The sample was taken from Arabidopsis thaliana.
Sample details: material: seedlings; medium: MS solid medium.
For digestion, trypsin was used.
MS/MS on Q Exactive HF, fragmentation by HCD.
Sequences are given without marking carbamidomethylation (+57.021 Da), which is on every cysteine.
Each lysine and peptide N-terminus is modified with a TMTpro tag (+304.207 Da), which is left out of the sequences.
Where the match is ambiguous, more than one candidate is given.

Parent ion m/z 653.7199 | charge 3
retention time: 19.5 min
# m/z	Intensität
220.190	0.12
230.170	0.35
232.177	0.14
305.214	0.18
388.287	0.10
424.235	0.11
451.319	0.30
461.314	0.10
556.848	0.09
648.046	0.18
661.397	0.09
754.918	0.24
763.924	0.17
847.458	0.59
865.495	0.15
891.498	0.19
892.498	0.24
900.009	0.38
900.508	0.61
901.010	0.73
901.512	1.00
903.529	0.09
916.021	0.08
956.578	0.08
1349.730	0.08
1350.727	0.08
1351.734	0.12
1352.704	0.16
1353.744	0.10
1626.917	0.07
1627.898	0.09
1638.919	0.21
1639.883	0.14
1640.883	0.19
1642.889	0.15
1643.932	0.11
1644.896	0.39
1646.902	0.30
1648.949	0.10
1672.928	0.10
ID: RAEADKNDK [99%]
Molecular formula: C65[13C]21H146N18[15N]6O26
Mass error: +0.6 ppm
Bond coverage: 4 of 8
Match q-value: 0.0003
Measured neutral mass: 1958.138 Da
Identified fragments: {"intact tag": 305.214, "b5 2+": 424.235, "y1": 451.319, "b1": 461.314, "y4 2+": 556.848, "precursor-NH3 3+": 648.046, "b3": 661.397, "b8 2+": 754.918, "b5": 847.458}